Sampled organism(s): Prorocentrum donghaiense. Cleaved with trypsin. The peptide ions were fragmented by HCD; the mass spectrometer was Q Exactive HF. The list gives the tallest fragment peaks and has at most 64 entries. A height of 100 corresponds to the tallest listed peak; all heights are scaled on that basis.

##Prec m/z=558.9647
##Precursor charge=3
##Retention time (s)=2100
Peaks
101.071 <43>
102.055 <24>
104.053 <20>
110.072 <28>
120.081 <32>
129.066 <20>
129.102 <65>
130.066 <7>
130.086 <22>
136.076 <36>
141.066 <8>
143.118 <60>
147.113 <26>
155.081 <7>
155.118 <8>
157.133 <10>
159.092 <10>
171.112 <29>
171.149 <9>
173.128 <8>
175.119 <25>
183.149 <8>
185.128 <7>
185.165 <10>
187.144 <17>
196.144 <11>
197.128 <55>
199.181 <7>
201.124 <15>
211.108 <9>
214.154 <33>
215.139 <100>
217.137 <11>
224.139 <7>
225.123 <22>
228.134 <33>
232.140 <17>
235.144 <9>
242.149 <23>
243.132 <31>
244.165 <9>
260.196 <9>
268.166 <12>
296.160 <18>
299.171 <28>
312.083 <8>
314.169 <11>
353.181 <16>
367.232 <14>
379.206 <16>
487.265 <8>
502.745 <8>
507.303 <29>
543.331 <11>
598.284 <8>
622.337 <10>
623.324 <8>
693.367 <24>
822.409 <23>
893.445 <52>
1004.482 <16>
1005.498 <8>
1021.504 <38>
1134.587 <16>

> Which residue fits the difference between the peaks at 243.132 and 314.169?
The two peaks differ by 71.037; this matches alanine (A), residue mass 71.037.

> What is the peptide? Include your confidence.
ELAVQIQAEADKFGR
Probability correct: 0.99

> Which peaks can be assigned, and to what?
215.139 -> a2 | 893.445 -> y8 | 101.071 -> imm Q | 1021.504 -> y9 | 120.081 -> imm F | 243.132 -> b2 | 507.303 -> y4 | 299.171 -> internal AVQ | 175.119 -> y1 | 693.367 -> y6 | 102.055 -> a1 | 822.409 -> y7 | 225.123 -> b2-H2O | 296.160 -> b3-H2O | 232.140 -> y2 | 379.206 -> y3 | 1004.482 -> y9-NH3 | 1134.587 -> y10 | 314.169 -> b3 | 502.745 -> y9-NH3++

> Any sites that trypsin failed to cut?
1, on the C-terminal side of K12.